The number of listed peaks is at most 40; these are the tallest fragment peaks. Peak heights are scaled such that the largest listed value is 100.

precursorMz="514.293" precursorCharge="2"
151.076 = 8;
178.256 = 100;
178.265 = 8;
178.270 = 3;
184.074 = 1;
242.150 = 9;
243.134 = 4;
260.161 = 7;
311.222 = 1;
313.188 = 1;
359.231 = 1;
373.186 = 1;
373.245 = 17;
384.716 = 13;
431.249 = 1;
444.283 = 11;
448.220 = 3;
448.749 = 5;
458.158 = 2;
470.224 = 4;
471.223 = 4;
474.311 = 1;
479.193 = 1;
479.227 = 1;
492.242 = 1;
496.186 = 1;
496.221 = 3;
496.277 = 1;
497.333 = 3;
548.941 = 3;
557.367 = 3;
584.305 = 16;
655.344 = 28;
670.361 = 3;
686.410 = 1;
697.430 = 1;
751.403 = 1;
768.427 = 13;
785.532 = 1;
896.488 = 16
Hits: {"NQVELALQI": "99%"}
Modified residues: none; Molecular formula: C45H78N12O15; Share of listed intensity explained: 43%; Backbone bonds with an ion: 6 of 8; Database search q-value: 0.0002; Protein's organism: Homo sapiens; Residues the ladder does not order: N1-V3
Ions assigned:
151.076 = 8 unassigned;
178.256 = 100 unassigned;
178.265 = 8 unassigned;
178.270 = 3 unassigned;
184.074 = 1 unassigned;
242.150 = 9 y2-H2O;
243.134 = 4 y2-NH3;
260.161 = 7 y2;
311.222 = 1 unassigned;
313.188 = 1 internal ALQ;
359.231 = 1 unassigned;
373.186 = 1 unassigned;
373.245 = 17 y3;
384.716 = 13 unassigned;
431.249 = 1 unassigned;
444.283 = 11 y4;
448.220 = 3 unassigned;
448.749 = 5 unassigned;
458.158 = 2 unassigned;
470.224 = 4 unassigned;
471.223 = 4 b4;
474.311 = 1 unassigned;
479.193 = 1 unassigned;
479.227 = 1 unassigned;
492.242 = 1 unassigned;
496.186 = 1 unassigned;
496.221 = 3 unassigned;
496.277 = 1 unassigned;
497.333 = 3 unassigned;
548.941 = 3 unassigned;
557.367 = 3 y5;
584.305 = 16 b5;
655.344 = 28 b6;
670.361 = 3 unassigned;
686.410 = 1 y6;
697.430 = 1 unassigned;
751.403 = 1 b7-NH3;
768.427 = 13 b7;
785.532 = 1 unassigned;
896.488 = 16 b8

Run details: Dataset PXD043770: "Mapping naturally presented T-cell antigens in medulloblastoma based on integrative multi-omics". Taxon: Homo sapiens. Protease: none. Which instrument and fragmentation? Orbitrap Fusion Lumos and CID.